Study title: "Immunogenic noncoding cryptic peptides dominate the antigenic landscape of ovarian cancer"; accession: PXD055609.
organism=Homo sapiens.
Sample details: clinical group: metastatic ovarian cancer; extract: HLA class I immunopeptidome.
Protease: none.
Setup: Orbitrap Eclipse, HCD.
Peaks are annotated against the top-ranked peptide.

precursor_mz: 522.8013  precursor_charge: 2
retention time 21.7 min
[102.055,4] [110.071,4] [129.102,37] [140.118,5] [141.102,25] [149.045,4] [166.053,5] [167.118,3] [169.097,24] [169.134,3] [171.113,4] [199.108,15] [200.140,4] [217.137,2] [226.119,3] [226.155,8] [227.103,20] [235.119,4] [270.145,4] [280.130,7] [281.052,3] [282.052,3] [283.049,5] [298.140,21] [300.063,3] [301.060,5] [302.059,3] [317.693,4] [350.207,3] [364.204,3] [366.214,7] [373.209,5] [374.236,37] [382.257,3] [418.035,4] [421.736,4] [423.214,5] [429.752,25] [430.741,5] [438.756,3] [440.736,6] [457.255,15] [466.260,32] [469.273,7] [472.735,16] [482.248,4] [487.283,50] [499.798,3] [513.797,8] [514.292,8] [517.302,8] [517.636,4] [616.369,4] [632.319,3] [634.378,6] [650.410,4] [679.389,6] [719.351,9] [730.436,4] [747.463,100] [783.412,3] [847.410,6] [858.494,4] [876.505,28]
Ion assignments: 366.214 y3 +PHI, 650.410 y5 +KR, 747.463 y6 +P, 374.236 y6^2, 876.505 y7 +E, 438.756 y7^2, 487.283 y8^2 +P, 169.097 b2 +AP, 298.140 b3 +E, 679.389 b6 +PKR, 457.255 b8^2 +PH, 730.436 y6-NH3, 858.494 y7-H2O, 429.752 y7-H2O^2, 280.130 b3-H2O, 141.102 a2, 270.145 a3, 513.797 prec-H2O^2, 514.292 prec-NH3^2, 199.108 int PE-CO, 226.155 int PK, 227.103 int PE, 235.119 int PH, 382.257 int PKR, 616.369 int PKRPH, 102.055 imm. E, 110.071 imm. H
Proposed peptides: {"APEPKRPHI": 0.99}
Chemical formula: C47H77N15O12 | Monoisotopic mass: 1043.5876 Da | Organism: Homo sapiens